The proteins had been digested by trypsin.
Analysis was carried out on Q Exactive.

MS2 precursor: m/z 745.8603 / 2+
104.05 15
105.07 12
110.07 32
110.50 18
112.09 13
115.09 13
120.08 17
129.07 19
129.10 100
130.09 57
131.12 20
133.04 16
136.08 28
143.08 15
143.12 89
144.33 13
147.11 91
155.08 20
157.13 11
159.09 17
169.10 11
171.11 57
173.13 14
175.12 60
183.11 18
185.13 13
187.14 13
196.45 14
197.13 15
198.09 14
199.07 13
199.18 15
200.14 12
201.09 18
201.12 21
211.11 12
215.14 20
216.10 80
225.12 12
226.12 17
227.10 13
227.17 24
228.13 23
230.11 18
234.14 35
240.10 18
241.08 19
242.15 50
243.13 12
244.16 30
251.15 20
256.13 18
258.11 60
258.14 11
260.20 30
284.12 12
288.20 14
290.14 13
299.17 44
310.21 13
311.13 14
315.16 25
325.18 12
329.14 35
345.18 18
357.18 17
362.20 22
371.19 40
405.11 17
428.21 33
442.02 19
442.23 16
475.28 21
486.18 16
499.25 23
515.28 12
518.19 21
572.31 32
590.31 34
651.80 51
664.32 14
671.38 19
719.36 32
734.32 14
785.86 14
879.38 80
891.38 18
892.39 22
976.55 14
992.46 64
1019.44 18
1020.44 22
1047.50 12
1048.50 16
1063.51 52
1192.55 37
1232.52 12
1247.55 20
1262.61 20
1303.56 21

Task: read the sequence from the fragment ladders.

Precursor m/z 745.8603 at 2+ works out to 1489.706 Da neutral mass.

Stepping through the y ions from the C-terminus, beginning from water plus a proton (19.018):
y1 147.11: +128.09 = K
y2 234.14: +87.03 = S
y3 362.20: +128.06 = Q
y4 475.28: +113.08 = L/I
y5 590.31: +115.03 = D
y6 719.36: +129.05 = E
y7 879.38: +160.02 = C(+57.02)
y8 992.46: +113.08 = L/I
y9 1063.51: +71.05 = A
y10 1192.55: +129.04 = E
Remaining mass between the last y ion and MH+: 298.16 = a gap, left open

Here is the b series, read from the N-terminus and starting from a proton (1.007):
b2 171.11: +170.10 = perhaps A + V, or G + L/I (order unknown)
b3 299.17: +128.06 = Q
b4 428.21: +129.04 = E
b5 499.25: +71.04 = A

The steps fix [170.10 Da]QEALC[+57.0215]EDLQSK, where a mass stands for residues that they leave open. L is written for L/I.

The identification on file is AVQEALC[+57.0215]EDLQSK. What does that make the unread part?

The gap of 170.10 is AV, calculated 170.106.
The peptide's calculated mass is 1489.708 Da.

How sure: 0.99
Peak annotations: y1-18 at 129.10; y1 at 147.11; a2 at 143.12; y7 at 879.38; y8 at 992.46; y1-17 at 130.09; b2 at 171.11; y9 at 1063.51; y11-18^2+ at 651.80; b3 at 299.17; y10 at 1192.55; int. QEA at 329.14; y2 at 234.14; y5 at 590.31; b4 at 428.21; y6 at 719.36; b5 at 499.25; y3 at 362.20; y4 at 475.28; int. LC[+57.0215]ED at 518.19; y3-17 at 345.18; int. VQE at 357.18; int. C[+57.0215]ED at 405.11; imm. C(cam) at 133.04; int. QEAL at 442.23; int. QEA-18 at 311.13